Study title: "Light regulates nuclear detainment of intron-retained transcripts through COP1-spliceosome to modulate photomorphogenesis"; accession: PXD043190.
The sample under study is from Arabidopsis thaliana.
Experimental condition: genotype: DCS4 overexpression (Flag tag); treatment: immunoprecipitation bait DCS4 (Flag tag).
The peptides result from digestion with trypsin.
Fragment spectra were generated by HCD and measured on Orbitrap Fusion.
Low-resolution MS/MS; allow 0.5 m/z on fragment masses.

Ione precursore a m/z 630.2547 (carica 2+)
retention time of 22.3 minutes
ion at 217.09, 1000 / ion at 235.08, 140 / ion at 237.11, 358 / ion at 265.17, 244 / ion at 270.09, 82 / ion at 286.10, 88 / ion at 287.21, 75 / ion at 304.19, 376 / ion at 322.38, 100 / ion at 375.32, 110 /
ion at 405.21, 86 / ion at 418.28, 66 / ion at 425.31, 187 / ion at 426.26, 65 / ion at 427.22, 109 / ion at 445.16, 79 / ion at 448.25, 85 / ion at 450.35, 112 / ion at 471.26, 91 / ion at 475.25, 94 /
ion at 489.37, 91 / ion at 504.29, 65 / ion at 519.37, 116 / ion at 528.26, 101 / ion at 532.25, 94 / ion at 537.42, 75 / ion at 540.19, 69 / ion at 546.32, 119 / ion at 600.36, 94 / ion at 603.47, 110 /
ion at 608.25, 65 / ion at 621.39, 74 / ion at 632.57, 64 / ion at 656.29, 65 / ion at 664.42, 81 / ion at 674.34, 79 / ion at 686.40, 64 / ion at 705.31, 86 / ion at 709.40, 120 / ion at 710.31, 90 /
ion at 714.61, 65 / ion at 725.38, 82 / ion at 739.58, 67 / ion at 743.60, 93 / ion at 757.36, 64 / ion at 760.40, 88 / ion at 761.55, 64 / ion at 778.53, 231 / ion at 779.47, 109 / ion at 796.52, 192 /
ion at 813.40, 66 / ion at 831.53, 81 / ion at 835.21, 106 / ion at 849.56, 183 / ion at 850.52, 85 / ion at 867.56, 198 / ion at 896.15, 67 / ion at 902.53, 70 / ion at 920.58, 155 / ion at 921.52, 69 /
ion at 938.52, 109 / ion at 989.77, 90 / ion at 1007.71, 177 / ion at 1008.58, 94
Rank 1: YTGGASGDSAASES (confidence 99%)
PTMs: none
Error: -0.1 ppm
Intensity explained: 39%
Bonds covered: 7 of 13
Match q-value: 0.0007
From protein: Fructose-bisphosphate aldolase 5, cytosolic (FBA5, O65581)
Protein positions: 337-350
Specificity: one end was not made by the enzyme
Order taken from the database: Y1-T2, G3-A5, G7-D8, A11-S12, E13-S14
Peak assignments:
235.08 y(2)
265.17 b(2)
450.35 b(5)
537.42 b(6)
709.40 b(8)
796.52 b(9)
867.56 b(10)
375.32 y(4)-H2O
304.19 b(3)-H2O
519.37 b(6)-H2O
778.53 b(9)-H2O
849.56 b(10)-H2O
237.11 a(2)
322.38 b(3) or y(3)
920.58 b(11)-H2O or y(11)-H2O
938.52 y(11) or b(11)
621.39 p-H2O²⁺
779.47 b(9)-H2O M+1
850.52 b(10)-H2O M+1